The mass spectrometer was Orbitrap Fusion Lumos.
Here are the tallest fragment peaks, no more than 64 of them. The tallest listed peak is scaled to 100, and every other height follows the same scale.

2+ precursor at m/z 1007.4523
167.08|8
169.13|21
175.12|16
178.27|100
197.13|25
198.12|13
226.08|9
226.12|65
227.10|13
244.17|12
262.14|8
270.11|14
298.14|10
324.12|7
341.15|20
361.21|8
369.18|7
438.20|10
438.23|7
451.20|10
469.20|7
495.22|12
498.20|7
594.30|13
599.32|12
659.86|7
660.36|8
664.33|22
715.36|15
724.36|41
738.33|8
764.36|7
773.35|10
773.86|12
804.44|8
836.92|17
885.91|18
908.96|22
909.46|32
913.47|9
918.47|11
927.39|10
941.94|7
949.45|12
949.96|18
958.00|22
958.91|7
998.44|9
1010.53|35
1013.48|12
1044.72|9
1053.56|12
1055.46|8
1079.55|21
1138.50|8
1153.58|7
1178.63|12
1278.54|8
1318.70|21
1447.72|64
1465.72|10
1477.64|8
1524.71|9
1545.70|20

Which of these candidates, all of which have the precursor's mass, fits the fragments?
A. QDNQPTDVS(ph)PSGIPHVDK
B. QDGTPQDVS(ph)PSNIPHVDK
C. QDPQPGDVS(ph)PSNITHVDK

Choice C (QDPQPGDVS(ph)PSNITHVDK). b and y ions matched in the spectrum: 3 for A, 4 for B and 10 for C.

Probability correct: 0.99
Fragment ions: y14-H3PO4 (1447.72), y14-H3PO4++ (724.36), y9 (1010.53), y10-H3PO4 (1079.55), b3 (341.15), y14 (1545.70), y16++ (885.91), y16-H3PO4++ (836.92), int PGD (270.11), y5 (599.32), int PQPGD (495.22), y11-H3PO4 (1178.63), y14++ M+1 (773.86), b4-H2O (451.20), int DPQP (438.20), y14++ (773.35), b2-H2O (226.08), prec-H2O++ (998.44), y8 (913.47), y3 (361.21), y2 (262.14), b3-NH3 (324.12), b4 (469.20), int PGDV (369.18), y14-H2O++ (764.36)